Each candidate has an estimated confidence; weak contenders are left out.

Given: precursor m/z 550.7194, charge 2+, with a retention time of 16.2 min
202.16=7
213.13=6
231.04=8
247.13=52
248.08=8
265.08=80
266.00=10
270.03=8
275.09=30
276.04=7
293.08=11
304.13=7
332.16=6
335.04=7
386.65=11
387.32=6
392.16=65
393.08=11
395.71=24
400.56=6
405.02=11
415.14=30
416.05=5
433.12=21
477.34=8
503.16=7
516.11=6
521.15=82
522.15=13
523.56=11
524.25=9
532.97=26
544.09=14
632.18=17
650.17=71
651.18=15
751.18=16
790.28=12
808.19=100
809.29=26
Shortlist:
- EYGTEEGC(+57.02)R (very high)
Molecular formula: C43H65N13O19S; Calculated monoisotopic mass: 1099.4240 Da; Error: +0.2 ppm; Share of listed intensity explained: 71%; Bonds covered: 6 of 8; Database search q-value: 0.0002; Residues the ladder does not order: E1-Y2, C8-R9
Identified fragments: 265.08 is a2; 275.09 is b2-H2O; 293.08 is b2; 332.16 is b3-H2O; 335.04 is y2; 392.16 is y3; 393.08 is y3 iso1; 395.71 is y7-H2O^2; 433.12 is b4-H2O; 503.16 is y4-H2O; 521.15 is y4; 522.15 is y4 iso1; 632.18 is y5-H2O; 650.17 is y5; 651.18 is y5 iso1; 751.18 is y6; 790.28 is y7-H2O; 808.19 is y7; 809.29 is y7 iso1

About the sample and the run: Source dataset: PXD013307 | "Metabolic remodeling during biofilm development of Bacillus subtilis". This sample is of Bacillus subtilis subsp. subtilis NCIB 3610 = ATCC 6051 = DSM 10 origin. Conditions of this sample: strain: NCIB 3610; material: pellicle biofilm cells; time: 28 h. Protease: trypsin. Ions fragmented via HCD. Fragment tolerance: 0.5 m/z.